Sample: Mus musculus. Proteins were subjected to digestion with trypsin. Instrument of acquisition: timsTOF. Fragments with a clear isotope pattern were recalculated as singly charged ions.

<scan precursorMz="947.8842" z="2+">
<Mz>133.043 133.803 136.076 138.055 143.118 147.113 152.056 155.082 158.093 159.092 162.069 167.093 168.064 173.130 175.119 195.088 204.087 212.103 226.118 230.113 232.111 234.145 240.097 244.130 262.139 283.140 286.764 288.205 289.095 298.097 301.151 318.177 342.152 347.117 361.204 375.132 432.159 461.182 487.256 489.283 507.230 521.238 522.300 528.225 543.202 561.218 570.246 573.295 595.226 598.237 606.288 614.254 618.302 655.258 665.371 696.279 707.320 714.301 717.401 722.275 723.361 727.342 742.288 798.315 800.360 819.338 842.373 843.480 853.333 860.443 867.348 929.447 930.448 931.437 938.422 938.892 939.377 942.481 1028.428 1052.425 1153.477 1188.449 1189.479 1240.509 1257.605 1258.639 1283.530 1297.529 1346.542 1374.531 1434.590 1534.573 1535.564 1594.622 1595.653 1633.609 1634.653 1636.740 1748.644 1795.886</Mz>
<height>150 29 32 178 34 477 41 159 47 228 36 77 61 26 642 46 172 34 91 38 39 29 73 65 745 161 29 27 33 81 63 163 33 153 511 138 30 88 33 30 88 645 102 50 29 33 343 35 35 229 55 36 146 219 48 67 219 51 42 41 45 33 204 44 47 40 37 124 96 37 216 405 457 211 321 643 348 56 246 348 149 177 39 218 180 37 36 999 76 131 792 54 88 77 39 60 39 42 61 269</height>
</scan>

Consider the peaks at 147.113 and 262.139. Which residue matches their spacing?
With a residue mass of 115.027, aspartate (D) matches the gap of 115.026.

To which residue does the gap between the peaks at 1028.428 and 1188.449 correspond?
For a gap of 160.021, the match is cysteine (C) with carbamidomethylation, with residue mass 160.031.

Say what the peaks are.
y1 +K at 147.113, y2 +D at 262.139, y3 +V at 361.204, y4 +C(+57.02) at 521.238, y5 +W at 707.320, y6 +C(+57.02) at 867.348, y8 +GQ at 1052.425, y9 +T at 1153.477, y10 +S at 1240.509, y11 +G at 1297.529, y12 +H at 1434.590, y13 +C(+57.02) at 1594.622, b3 +ATQ at 301.151, b4 +C(+57.02) at 461.182, b5 +H at 598.237, b6 +G at 655.258, b7 +S at 742.288, b10 +TGQ at 1028.428, b11 +C(+57.02) at 1188.449, b12 +W at 1374.531, b13 +C(+57.02) at 1534.573, b14 +V at 1633.609, b15 +D at 1748.644, y2-H2O at 244.130, y14-NH3++ at 853.333, b2-H2O at 155.082, b3-H2O at 283.140, a5 at 570.246, a7 at 714.301, a12 at 1346.542, prec-H2O++ at 938.892, prec-NH3++ at 939.377, int. HG-CO at 167.093, int. HG at 195.088, int. TQ-H2O at 212.103, int. TQ at 230.113, int. QC(+57.02) at 289.095, int. C(+57.02)H at 298.097, int. C(+57.02)W at 347.117, int. C(+57.02)VD at 375.132, Imm-C(cam) at 133.043, Imm-W at 159.092, b13 isotope at 1535.564

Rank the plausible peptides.
ATQC(+57.02)HGSTGQC(+57.02)WC(+57.02)VDK - 99%

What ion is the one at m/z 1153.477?
m/z 1153.477 is identified as y9, representing the last 9 residues (TGQCWCVDK), charge 1+.

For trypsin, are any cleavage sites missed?
No.

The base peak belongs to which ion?
The ion y11 accounts for m/z 1297.529: the last 11 residues (GSTGQCWCVDK), charge 1+.